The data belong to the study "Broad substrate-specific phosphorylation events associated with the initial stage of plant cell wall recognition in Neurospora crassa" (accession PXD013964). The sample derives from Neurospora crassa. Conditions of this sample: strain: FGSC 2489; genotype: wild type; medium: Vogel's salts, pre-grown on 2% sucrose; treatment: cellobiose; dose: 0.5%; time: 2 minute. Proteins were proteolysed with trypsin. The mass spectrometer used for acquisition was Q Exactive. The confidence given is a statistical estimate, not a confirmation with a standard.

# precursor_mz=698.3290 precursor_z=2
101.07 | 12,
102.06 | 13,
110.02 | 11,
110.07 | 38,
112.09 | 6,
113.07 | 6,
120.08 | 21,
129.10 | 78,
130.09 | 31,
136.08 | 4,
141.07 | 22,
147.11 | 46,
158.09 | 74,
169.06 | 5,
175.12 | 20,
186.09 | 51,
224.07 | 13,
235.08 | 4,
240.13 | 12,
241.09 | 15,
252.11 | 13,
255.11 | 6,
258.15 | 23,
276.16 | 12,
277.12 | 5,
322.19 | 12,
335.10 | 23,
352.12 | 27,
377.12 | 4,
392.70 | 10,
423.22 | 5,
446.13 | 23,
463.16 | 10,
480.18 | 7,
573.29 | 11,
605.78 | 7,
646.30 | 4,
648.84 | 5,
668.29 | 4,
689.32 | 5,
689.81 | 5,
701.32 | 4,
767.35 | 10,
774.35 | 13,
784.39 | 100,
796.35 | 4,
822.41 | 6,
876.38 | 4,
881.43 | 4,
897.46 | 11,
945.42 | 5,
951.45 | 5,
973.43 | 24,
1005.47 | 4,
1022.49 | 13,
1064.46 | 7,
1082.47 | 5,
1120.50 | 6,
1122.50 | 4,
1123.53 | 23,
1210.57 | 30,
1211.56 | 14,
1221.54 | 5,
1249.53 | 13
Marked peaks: 129.10 is y1-H2O, 158.09 is a2, 186.09 is b2, 147.11 is y1, 130.09 is y1-NH3, 1210.57 is y10, 973.43 is b9, 258.15 is y2-H2O, 1123.53 is y9, 120.08 is F immonium, 1022.49 is y8, 102.06 is E immonium, 1249.53 is b11, 276.16 is y2, 605.78 is y10++, 822.41 is y6, 255.11 is b3-H2O, 1120.50 is b10, 112.09 is R-NH3 immonium, 1221.54 is a11, 423.22 is y3, 689.81 is precursor-NH3++, 951.45 is y7, 689.32 is precursor-H2O++, 169.06 is b2-NH3, 277.12 is EF internal, 1005.47 is y8-NH3
Possible sequences:
1) NASTAERNEFEK (prob. 0.99)
Modifications: none; Share of listed intensity explained: 51%; Cleavages seen: 8 of 11; Measured neutral mass: 1394.643 Da; Order not fixed by the main ion series: N1-A2, R7-E9